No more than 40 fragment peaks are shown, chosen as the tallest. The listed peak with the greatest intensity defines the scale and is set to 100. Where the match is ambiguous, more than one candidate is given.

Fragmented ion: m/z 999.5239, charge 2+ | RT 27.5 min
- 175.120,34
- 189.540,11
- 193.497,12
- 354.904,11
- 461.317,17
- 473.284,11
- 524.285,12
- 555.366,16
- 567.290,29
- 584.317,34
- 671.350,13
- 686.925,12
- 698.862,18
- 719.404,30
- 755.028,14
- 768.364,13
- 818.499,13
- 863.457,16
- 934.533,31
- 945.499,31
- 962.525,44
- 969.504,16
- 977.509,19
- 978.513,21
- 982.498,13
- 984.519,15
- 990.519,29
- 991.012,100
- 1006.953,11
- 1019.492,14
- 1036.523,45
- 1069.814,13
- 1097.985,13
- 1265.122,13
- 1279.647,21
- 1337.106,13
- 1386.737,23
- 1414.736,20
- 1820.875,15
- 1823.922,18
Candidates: {"(+304.21)-REESGVPGPNSPPTNR": 0.90}
Modifications: a TMTpro tag on the N-terminus
Elemental formula: C77[13C]7H137N25[15N]2O29
Matched intensity: 68%
Cleavages seen: 7 of 15
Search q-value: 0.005
Species: Mus musculus
Neutral mass: 1997.033 Da
Residues the ladder does not order: S4-G5, P7-N10, P12-N15
Peak annotations:
mz,ion
991.012,parent-NH3++
1036.523,y10
962.525,b6
175.120,y1
584.317,y5
945.499,b6-NH3
934.533,a6
719.404,b3
990.519,parent-H2O++
567.290,y5-NH3
1386.737,a11
1279.647,y13
1414.736,b11
1823.922,b15
698.862,b11-H2O++
461.317,b1
863.457,b5
1019.492,y10-NH3
671.350,y6
768.364,y7-NH3

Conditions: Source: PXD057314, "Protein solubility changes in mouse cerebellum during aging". The specimen is from Mus musculus. Experimental condition: run type: fraction series; material: cerebellum; fraction: 30. Digested with trypsin. Mass spectrometer Orbitrap Exploris 480, fragmentation HCD.